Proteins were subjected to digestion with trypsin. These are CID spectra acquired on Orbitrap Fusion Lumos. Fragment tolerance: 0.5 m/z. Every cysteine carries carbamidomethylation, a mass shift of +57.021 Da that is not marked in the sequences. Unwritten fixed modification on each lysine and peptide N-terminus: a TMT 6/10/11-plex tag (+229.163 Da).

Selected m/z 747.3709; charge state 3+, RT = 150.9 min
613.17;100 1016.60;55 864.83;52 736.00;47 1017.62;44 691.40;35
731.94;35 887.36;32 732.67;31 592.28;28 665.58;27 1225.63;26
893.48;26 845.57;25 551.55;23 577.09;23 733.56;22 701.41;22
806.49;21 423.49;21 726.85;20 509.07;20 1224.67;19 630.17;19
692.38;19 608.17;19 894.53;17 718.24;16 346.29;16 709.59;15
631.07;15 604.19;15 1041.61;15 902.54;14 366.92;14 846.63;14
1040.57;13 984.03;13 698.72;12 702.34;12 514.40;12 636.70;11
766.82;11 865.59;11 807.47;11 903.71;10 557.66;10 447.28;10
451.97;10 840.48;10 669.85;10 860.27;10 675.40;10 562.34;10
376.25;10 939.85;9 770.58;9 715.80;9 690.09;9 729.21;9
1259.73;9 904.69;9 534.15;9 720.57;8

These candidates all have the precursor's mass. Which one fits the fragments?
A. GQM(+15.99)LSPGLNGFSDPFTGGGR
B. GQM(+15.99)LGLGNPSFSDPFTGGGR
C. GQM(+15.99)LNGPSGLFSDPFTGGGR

B, sequence GQM(+15.99)LGLGNPSFSDPFTGGGR. In terms of matched b and y ions, the counts are 8 for A, 16 for B and 11 for C.

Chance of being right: 0.99
Ions assigned:
346.29 y4
447.28 y5
562.34 b3
613.17 y12++
665.58 b11-H2O++
669.85 y13++
675.40 b4
691.40 y7
692.38 y7 isotope
698.72 y14++
732.67 b5
806.49 y8
807.47 y8 isotope
845.57 b6
846.63 b6 isotope
893.48 y9
894.53 y9 isotope
902.54 b7
903.71 b7 isotope
1016.60 b8
1017.62 b8 isotope
1040.57 y10
1224.67 y12